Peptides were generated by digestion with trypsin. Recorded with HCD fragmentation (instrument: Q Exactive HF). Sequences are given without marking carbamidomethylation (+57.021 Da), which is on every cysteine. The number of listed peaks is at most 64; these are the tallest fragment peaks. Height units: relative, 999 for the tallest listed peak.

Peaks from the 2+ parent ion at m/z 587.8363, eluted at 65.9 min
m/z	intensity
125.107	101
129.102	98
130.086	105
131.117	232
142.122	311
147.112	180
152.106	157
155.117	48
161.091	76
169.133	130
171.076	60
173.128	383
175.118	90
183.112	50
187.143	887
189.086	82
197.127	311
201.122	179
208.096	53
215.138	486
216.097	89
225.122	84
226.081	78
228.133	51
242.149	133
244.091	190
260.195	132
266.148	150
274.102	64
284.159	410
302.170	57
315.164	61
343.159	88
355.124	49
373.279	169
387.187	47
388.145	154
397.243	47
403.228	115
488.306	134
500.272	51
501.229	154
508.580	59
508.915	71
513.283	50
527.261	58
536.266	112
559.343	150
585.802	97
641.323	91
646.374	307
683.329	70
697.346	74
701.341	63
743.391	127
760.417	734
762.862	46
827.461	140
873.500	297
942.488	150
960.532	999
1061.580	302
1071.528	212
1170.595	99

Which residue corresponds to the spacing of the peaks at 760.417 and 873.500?
The distance between the peaks is 113.083, which fits the residue mass of leucine or isoleucine (L/I), 113.084.

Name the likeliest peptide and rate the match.
LTSLNSADLLK - 99%

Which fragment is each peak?
129.102 (y1-H2O) | 130.086 (y1-NH3) | 147.112 (y1) | 161.091 (int TS-CO) | 171.076 (int TS-H2O) | 173.128 (int SL-CO) | 183.112 (int SL-H2O) | 187.143 (a2) | 189.086 (int TS) | 197.127 (b2-H2O) | 201.122 (int SL) | 215.138 (b2) | 228.133 (int LN) | 260.195 (y2) | 274.102 (int SAD) | 284.159 (b3-H2O) | 302.170 (b3) | 315.164 (int SLN) | 373.279 (y3) | 387.187 (int SADL) | 388.145 (int NSAD) | 397.243 (b4-H2O) | 488.306 (y4) | 559.343 (y5) | 646.374 (y6) | 743.391 (y7-NH3) | 760.417 (y7) | 873.500 (y8) | 960.532 (y9) | 1061.580 (y10)

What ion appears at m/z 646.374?
Ion y6 is the peak at m/z 646.374: the last 6 residues (SADLLK), charge 1+.

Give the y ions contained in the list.
y1, y2, y3, y4, y5, y6, y7, y8, y9 and y10.

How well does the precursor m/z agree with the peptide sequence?
m/z calculated: 587.8375. Resulting error: -2.1 ppm.

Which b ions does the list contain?
b2 and b3.